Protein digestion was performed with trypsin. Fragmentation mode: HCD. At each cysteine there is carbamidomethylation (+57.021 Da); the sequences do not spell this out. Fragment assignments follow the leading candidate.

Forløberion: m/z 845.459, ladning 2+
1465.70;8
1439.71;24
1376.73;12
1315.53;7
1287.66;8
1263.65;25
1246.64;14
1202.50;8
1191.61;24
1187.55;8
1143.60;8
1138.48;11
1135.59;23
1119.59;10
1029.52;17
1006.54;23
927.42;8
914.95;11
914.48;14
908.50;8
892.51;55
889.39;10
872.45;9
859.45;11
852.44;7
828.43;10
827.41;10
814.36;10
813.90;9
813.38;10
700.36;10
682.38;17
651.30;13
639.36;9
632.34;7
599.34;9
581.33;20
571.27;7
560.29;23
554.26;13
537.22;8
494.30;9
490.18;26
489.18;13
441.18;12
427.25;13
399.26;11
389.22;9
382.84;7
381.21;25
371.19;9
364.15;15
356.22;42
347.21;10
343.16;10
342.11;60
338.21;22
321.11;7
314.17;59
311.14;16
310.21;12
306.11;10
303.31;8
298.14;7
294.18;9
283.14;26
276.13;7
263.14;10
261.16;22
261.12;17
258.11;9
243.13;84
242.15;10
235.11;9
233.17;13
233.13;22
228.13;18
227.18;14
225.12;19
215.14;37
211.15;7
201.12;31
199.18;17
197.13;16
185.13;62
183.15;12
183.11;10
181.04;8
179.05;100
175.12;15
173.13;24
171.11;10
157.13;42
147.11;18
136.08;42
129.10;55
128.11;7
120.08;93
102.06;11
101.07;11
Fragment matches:
147.11  y1 +K
294.18  y2 +F
381.21  y3 +S
494.30  y4 +I
581.33  y5 +S
682.38  y6 +T
892.51  y8 +PI
1006.54  y9 +N
1135.59  y10 +E
1263.65  y11 +Q
632.34  y11++
1376.73  y12 +I
185.13  b2 +AL
314.17  b3 +E
427.25  b4 +I
129.10  y1-H2O
1246.64  y11-NH3
157.13  a2
399.26  a4
338.21  int LEI-H2O
356.22  int LEI
371.19  int EIQ
599.34  int PITSIS
101.07  imm. Q
102.06  imm. E
120.08  imm. F
Sequence: ALEIQENPITSISFK, probability 0.99
Cleavages seen: 12 of 14